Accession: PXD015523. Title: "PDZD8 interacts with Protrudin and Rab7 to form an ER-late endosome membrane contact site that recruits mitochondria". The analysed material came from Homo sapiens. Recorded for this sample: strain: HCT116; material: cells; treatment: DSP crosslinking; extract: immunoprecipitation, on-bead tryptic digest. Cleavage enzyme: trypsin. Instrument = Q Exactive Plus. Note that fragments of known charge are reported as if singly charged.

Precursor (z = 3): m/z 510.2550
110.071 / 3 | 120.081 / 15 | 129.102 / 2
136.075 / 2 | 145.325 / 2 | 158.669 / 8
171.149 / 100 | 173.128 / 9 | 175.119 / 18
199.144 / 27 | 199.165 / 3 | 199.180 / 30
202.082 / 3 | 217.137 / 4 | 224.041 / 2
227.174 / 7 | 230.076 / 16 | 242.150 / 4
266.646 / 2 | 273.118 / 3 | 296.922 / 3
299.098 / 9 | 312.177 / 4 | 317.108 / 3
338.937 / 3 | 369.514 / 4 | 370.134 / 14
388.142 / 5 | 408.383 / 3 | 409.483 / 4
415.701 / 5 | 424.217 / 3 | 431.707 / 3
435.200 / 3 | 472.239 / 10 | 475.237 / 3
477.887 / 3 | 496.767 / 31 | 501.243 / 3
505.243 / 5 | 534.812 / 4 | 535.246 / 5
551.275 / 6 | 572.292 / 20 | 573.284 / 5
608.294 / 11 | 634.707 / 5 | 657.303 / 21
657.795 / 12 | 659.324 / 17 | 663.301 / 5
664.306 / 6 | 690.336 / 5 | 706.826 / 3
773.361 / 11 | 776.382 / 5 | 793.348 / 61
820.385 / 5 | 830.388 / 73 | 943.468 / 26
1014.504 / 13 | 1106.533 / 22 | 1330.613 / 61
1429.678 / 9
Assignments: imm. H at 110.071; imm. Y at 136.075; a2 at 171.149; y1 at 175.119; b2 at 199.144; internal-NS at 202.082; internal-DN at 230.076; internal-ALG at 242.150; internal-NSA at 273.118; internal-DNS-H2O at 299.098; y2 at 312.177; internal-DNS at 317.108; internal-DNSA at 388.142; y7^2+ at 415.701; y8^2+ at 472.239; y3 at 475.237; y10^2+ at 551.275; y4 at 572.292; y11^2+ at 608.294; y5 at 659.324; y13-NH3^2+ at 706.826; y6 at 773.361; y7 at 830.388; y8 at 943.468; y9 at 1014.504; y12 at 1330.613; y13 at 1429.678
Candidate peptides:
* VVDNSALGNSPYHR, 99%
Mods: none; Explained intensity: 59%; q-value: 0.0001; Protein: Large ribosomal subunit protein uL14m (MRPL14, Q6P1L8); Location: 40-53; Protein's organism: Homo sapiens; Precursor neutral mass: 1527.743 Da; Residues the ladder does not order: none